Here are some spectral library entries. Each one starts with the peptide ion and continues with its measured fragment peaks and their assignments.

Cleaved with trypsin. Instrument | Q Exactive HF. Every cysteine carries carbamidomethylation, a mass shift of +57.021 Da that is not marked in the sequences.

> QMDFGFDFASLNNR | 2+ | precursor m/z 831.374
<peaks>
- [120.0809, 100] [immonium F]
- [129.1025, 18]
- [136.0758, 27]
- [147.1124, 15]
- [159.0917, 10]
- [167.0813, 32]
- [173.1282, 5] [SL-28 internal]
- [175.1185, 19] [y1]
- [183.1490, 11]
- [184.1074, 34]
- [185.0921, 5]
- [185.1638, 5]
- [187.1441, 11]
- [199.1794, 4]
- [201.1223, 5] [SL internal]
- [211.1427, 4]
- [213.1609, 5]
- [214.1003, 17]
- [215.0838, 6]
- [215.1382, 6]
- [232.1109, 21] [a2]
- [235.1074, 17] [DF-28 internal]
- [242.0948, 14] [b2-18]
- [243.0790, 14] [b2-17]
- [260.1050, 13] [b2]
- [263.1022, 6] [DF internal]
- [268.1284, 5]
- [303.0497, 5]
- [320.1224, 11] [DFG internal]
- [357.1219, 26] [b3-18]
- [358.1043, 26] [b3-17]
- [373.2257, 5]
- [375.1322, 15] [b3]
- [381.2139, 4]
- [386.1764, 4] [y3-17]
- [403.2024, 11] [y3]
- [467.1923, 4] [DFGF internal]
- [476.1926, 6]
- [477.1811, 18]
- [504.1882, 4] [b4-18]
- [505.1761, 15] [b4-17]
- [516.2849, 12] [y4]
- [561.2087, 4] [b5-18]
- [562.1967, 25] [b5-17]
- [603.3199, 31] [y5]
- [674.3582, 43] [y6]
- [774.8946, 9]
- [804.4083, 4] [y7-17]
- [821.4262, 58] [y7]
- [822.3956, 32]
- [822.8638, 23] [prec-17^2+]
- [823.3308, 5]
- [936.4496, 49] [y8]
- [1083.5249, 21] [y9]
- [1140.5396, 56] [y10]
- [1142.5333, 6]
- [1149.5819, 5]
- [1150.5582, 6]
- [1287.6168, 27] [y11]
- [1288.5963, 16]
- [1289.6213, 10]
- [1364.6860, 4]
- [1385.6141, 6] [y12-17]
- [1402.6313, 41] [y12]
</peaks>
ID confidence: almost certain, 99%

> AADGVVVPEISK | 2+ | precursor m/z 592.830
<peaks>
- [84.0445, 13] [immonium E-18]
- [84.0812, 59] [immonium K-17]
- [85.0111, 5]
- [86.0969, 100] [immonium L/I]
- [92.0166, 6]
- [101.0710, 9]
- [102.0549, 9] [immonium E]
- [104.0527, 14]
- [110.0714, 43]
- [115.0868, 26] [a2]
- [120.0807, 70]
- [129.1022, 77] [y1-18]
- [130.0863, 20] [y1-17]
- [136.0757, 45]
- [143.0814, 21] [b2]
- [143.1171, 12]
- [147.1126, 29] [y1]
- [157.1333, 9]
- [158.0920, 5]
- [169.1322, 5]
- [171.1126, 8]
- [173.1280, 11]
- [175.1190, 21]
- [178.0526, 38]
- [183.1109, 5]
- [185.1275, 11]
- [186.1232, 10]
- [187.1439, 14]
- [191.1176, 6]
- [197.1283, 9]
- [199.1797, 5]
- [201.1221, 9]
- [204.1341, 12]
- [213.0857, 9]
- [215.1382, 12]
- [217.1357, 17]
- [223.1556, 19]
- [226.1182, 5]
- [227.1016, 16]
- [227.1743, 5]
- [228.1328, 12]
- [232.1386, 15]
- [244.0910, 10] [ADG internal]
- [244.1262, 5]
- [249.1581, 5]
- [251.1483, 5]
- [258.1083, 10] [b3]
- [267.1469, 16]
- [272.1230, 12] [DGV internal]
- [285.0069, 13]
- [299.0596, 11]
- [315.1280, 12] [b4]
- [340.1848, 11] [PEI internal]
- [347.2278, 9] [y3]
- [355.0695, 30]
- [386.2002, 14]
- [411.0148, 13]
- [573.3232, 57] [y5]
- [574.2521, 23]
- [672.3926, 20] [y6]
- [771.4561, 29] [y7]
- [888.4019, 10]
- [908.4628, 13]
- [935.4996, 10]
</peaks>
ID confidence: almost certain, 99%

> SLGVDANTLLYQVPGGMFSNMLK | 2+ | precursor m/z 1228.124
<peaks>
- [173.1278, 2] [a2]
- [175.1197, 2]
- [201.1229, 3] [b2]
- [204.4282, 2]
- [210.0246, 3]
- [227.1734, 2] [LL internal]
- [228.1347, 3] [QV internal]
- [258.1431, 4] [b3]
- [277.1140, 2]
- [308.1870, 2]
- [329.2173, 2]
- [393.8494, 2]
- [402.1586, 3] [DANT internal]
- [454.2301, 3] [b5-18]
- [490.2119, 2] [PGGMF internal]
- [498.2231, 2]
- [505.2786, 2] [y4]
- [592.3104, 9] [y5]
- [636.3134, 2]
- [722.3409, 2] [y6-17]
- [723.3359, 3]
- [739.3762, 4] [y6]
- [740.3635, 3] [b8-18]
- [746.3185, 3]
- [758.3757, 2] [b8]
- [822.3182, 3]
- [835.4238, 2]
- [836.4380, 2]
- [853.4424, 3] [b9-18]
- [854.4299, 3] [b9-17]
- [919.3876, 2]
- [921.7134, 2]
- [923.4427, 2]
- [935.4051, 3]
- [949.4866, 2]
- [984.4819, 3]
- [1063.4917, 3] [y10-18]
- [1064.4841, 8] [y10-17]
- [1081.5117, 100] [y10]
- [1180.5808, 21] [y11]
- [1290.6125, 2] [y12-18]
- [1291.6140, 10] [y12-17]
- [1292.6006, 3]
- [1308.6165, 8]
- [1325.6110, 2]
- [1471.7028, 25] [y13]
- [1584.7770, 17] [y14]
- [1697.8479, 4] [y15]
- [1798.9011, 4] [y16]
- [1799.8655, 2]
</peaks>
ID confidence: almost certain, 99%

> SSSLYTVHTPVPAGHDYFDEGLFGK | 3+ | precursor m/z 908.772
<peaks>
- [197.1282, 16]
- [201.1237, 24]
- [204.1346, 45] [y2]
- [210.0236, 38]
- [211.1305, 32]
- [212.1023, 13]
- [213.1591, 13]
- [226.1176, 11] [PAG internal]
- [239.1124, 25]
- [244.0923, 61] [b3-18]
- [244.1650, 12]
- [262.1012, 14] [b3]
- [272.1717, 12]
- [295.6641, 11]
- [329.1847, 13]
- [351.2028, 36] [y3]
- [357.1747, 15] [b4-18]
- [389.1848, 13]
- [486.3016, 22]
- [490.2581, 15]
- [585.3360, 16]
- [600.2696, 13]
- [639.3024, 11] [b6]
- [646.3738, 12]
- [650.3488, 21] [y6]
- [664.2902, 39] [y11^2+]
- [708.3725, 18]
- [716.3473, 16]
- [718.3419, 13]
- [720.3463, 13] [b7-18]
- [751.3368, 13]
- [770.1943, 12]
- [776.8562, 70] [y14^2+]
- [800.3856, 15]
- [844.4457, 54]
- [858.8802, 13]
- [875.4189, 21] [b8]
- [900.4523, 51]
- [901.4205, 13]
- [913.4332, 17]
- [925.4322, 12] [y17^2+]
- [957.5363, 89]
- [976.4603, 22] [b9]
- [984.9608, 14] [y18-18^2+]
- [993.9669, 23] [y18^2+]
- [1000.4853, 24]
- [1070.6245, 100]
- [1075.4974, 39] [y9]
- [1106.4955, 23]
- [1122.5133, 13]
- [1169.6733, 64]
- [1172.5920, 25] [b11]
- [1186.5295, 14]
- [1190.5420, 23] [y10]
- [1219.5844, 18]
- [1240.7161, 67]
- [1301.6399, 42]
- [1347.6157, 16]
- [1395.6412, 15]
- [1552.6952, 24] [y14]
- [1553.7024, 38] [y14 M+1]
- [1578.8293, 17]
- [1748.8175, 38] [y16]
- [2445.0532, 12]
</peaks>
ID confidence: almost certain, 99%

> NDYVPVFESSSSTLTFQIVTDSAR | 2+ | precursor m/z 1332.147
<peaks>
- [197.1282, 6] [VP internal]
- [230.0762, 31] [b2]
- [242.1466, 5] [QI internal]
- [320.6821, 6]
- [333.1885, 12] [y3]
- [344.1972, 10] [PVF internal]
- [364.1484, 7] [FES internal]
- [365.1419, 7] [a3]
- [393.1395, 100] [b3]
- [473.2415, 6]
- [549.2626, 21] [y5]
- [562.1304, 5]
- [648.3280, 13] [y6]
- [761.4028, 8] [y7]
- [886.4025, 7]
- [889.4685, 11] [y8]
- [1036.5363, 22] [y9]
- [1105.5258, 7]
- [1137.5881, 43] [y10]
- [1138.5637, 10]
- [1250.6565, 7] [y11]
- [1251.6536, 9] [y11 M+1]
- [1351.6888, 22]
- [1352.7118, 9]
- [1438.7473, 8] [y13]
- [1525.8035, 18] [y14]
- [1526.7498, 8]
- [1535.6821, 8]
- [1612.7788, 9]
- [1699.8293, 37] [y16]
- [1810.8303, 7]
- [1828.8550, 24]
- [1829.8896, 8]
- [1975.9246, 10] [y18]
- [1976.9515, 26]
- [2172.1025, 99] [y20]
- [2173.0571, 83]
</peaks>
ID confidence: almost certain, 99%